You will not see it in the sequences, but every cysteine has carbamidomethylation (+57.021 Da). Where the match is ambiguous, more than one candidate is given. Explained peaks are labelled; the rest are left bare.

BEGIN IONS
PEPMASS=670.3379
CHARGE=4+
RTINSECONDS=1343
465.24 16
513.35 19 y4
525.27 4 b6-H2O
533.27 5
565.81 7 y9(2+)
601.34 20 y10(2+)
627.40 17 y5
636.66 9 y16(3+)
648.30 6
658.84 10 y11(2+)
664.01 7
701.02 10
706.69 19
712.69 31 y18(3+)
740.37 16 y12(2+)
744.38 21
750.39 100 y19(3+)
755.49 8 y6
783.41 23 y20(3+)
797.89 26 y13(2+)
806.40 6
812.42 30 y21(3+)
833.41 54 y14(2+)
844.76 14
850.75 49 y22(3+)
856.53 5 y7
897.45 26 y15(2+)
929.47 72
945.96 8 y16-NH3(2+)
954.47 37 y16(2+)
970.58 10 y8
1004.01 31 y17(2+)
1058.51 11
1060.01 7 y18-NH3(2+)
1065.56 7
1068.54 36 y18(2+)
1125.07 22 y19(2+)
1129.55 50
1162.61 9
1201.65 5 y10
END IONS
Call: GADSVLEVNKADYDACNTKNPIKR
Match confidence: 99%
Alternatives: nothing close
Precursor mass error: +3.5 ppm
Matched intensity: 71%
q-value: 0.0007
Stretches of unproven order: G1-A2, P21-R24

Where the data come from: Organism(s): Arabidopsis thaliana. Sample details: material: rosette leaf, StrepTactin affinity eluate. The protease used was trypsin. Spectrometer: Q Exactive.